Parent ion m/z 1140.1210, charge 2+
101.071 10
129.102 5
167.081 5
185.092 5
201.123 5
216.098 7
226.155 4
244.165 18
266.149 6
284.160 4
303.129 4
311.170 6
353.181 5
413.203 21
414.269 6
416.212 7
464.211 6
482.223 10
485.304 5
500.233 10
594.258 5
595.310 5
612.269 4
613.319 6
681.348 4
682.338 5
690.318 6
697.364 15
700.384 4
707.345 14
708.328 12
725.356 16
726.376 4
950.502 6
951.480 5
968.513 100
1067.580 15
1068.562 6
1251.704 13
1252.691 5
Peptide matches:
1) LSQSPSVESIIAVPGNGGTAGLPK	90%
Precursor mass error: +4.6 ppm
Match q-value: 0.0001
From protein: Phosphoribosylformylglycinamidine cyclo-ligase (NCU00177, Q7RXB0)
Neutral mass: 2278.227 Da
Residues whose order the peaks leave open: L1-S2, Q3-S4, P5-I10, I11-A12, P14-T19, G21-L22, P23-K24
Identified fragments: 101.071 -> immonium Q | 129.102 -> y1-H2O | 167.081 -> int(SP-H2O) | 185.092 -> int(SP) | 201.123 -> b2 | 216.098 -> int(SQ) | 226.155 -> y2-H2O | 244.165 -> y2 | 266.149 -> int(PSV-H2O) | 284.160 -> int(PSV) | 303.129 -> int(SQS) | 311.170 -> b3-H2O | 413.203 -> int(PSVE) | 414.269 -> y4 | 416.212 -> b4 | 485.304 -> y5 | 500.233 -> int(PSVES) | 613.319 -> int(PSVESI) | 681.348 -> b7-H2O | 682.338 -> b7-NH3 | 950.502 -> y11-H2O | 951.480 -> y11-NH3 | 968.513 -> y11 | 1067.580 -> y12 | 1251.704 -> y14

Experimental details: Material from Neurospora crassa was analysed. Experimental condition: strain: FGSC 2489; genotype: wild type; medium: Vogel's salts, pre-grown on 2% sucrose; treatment: glucomannodextrins; dose: 2 mM; time: 2 minute. The protease here was trypsin. Data acquired on Q Exactive.